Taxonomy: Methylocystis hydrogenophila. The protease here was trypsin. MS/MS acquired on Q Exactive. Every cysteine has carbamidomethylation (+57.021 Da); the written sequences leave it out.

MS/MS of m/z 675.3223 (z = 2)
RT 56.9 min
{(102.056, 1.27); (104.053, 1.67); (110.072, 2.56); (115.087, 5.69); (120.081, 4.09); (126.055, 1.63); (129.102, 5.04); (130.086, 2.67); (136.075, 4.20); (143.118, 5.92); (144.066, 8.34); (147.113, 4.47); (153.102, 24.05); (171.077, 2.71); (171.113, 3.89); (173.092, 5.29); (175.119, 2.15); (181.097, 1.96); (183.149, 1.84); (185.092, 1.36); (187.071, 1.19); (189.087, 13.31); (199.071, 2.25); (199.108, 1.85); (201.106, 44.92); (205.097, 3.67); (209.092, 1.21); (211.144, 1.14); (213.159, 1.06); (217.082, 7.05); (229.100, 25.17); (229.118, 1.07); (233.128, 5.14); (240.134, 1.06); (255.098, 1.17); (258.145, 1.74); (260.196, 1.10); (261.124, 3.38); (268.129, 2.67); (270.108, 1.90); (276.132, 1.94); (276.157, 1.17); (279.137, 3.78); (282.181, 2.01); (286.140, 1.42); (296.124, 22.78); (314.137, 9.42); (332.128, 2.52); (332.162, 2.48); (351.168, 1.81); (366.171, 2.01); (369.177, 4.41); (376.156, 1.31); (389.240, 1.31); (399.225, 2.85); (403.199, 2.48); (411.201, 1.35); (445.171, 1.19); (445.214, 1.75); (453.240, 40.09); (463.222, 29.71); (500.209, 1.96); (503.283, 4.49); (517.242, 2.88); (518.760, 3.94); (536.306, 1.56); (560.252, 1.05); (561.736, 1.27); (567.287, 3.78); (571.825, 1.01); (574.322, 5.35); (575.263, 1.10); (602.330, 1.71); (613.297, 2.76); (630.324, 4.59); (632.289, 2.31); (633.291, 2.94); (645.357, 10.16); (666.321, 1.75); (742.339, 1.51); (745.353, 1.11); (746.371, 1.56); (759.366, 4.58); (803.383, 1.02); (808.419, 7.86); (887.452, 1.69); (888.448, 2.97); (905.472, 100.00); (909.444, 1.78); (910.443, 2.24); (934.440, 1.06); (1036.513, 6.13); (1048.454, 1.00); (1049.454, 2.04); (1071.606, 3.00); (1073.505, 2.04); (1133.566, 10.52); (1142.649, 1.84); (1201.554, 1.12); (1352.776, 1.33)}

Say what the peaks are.
147.113 y1+, 276.157 y2+, 389.240 y3+, 503.283 y4+, 574.322 y5+, 645.357 y6+, 808.419 y7+, 905.472 y8+, 453.240 y8++, 1036.513 y9+, 518.760 y9++, 1133.566 y10+, 567.287 y10++, 217.082 b2+, 314.137 b3+, 445.171 b4+, 129.102 y1-H2O+, 130.086 y1-NH3+, 258.145 y2-H2O+, 888.448 y8-NH3+, 199.071 b2-H2O+, 296.124 b3-H2O+, 189.087 a2+, 286.140 a3+, 666.321 p-H2O++, 171.113 int(TP-CO), 181.097 int(TP-H2O), 199.108 int(TP), 201.106 int(PM-CO), 229.100 int(PM), 233.128 int(PY-CO), 261.124 int(PY), 332.162 int(PYA), 403.199 int(PYAA), 517.242 int(PYAAN), 560.252 int(PMPYA), 630.324 int(PYAANL), 102.056 Imm-E, 104.053 Imm-M, 136.075 Imm-Y

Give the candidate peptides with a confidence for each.
DTPMPYAANLEK, 99%

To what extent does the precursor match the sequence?
The computed m/z is 675.3239; the error is therefore -2.4 ppm.

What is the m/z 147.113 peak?
Peak m/z 147.113 -> y1+: the last residue (K), charge 1+.